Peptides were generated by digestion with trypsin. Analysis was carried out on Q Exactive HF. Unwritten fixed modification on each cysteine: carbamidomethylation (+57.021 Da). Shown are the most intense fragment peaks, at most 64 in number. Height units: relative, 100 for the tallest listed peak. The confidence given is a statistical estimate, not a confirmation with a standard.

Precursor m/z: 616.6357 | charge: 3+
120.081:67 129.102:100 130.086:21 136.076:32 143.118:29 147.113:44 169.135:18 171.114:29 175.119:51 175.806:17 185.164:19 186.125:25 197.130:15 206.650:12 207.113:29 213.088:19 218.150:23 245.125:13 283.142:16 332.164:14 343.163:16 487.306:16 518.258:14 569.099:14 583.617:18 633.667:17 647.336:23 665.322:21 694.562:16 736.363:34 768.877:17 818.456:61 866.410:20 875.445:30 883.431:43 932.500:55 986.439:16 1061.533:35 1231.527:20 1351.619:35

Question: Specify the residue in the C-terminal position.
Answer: K = lysine.

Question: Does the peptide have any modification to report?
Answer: No, there is none to report.

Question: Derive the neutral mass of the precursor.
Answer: 1846.885 Da [(m/z − 1.00728) × 3].

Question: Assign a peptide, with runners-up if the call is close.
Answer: VPDGKPENQFAFNGEAK
Match probability: 99%

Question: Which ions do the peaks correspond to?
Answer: {"129.10": "y1-18", "120.08": "F immonium", "147.11": "y1", "883.43": "y8", "1351.62": "y12", "736.36": "y7", "218.15": "y2", "130.09": "y1-17", "665.32": "y6", "866.41": "y8-17", "583.62": "y16(3+)", "169.14": "a2", "768.88": "y14(2+)", "197.13": "b2", "518.26": "y5"}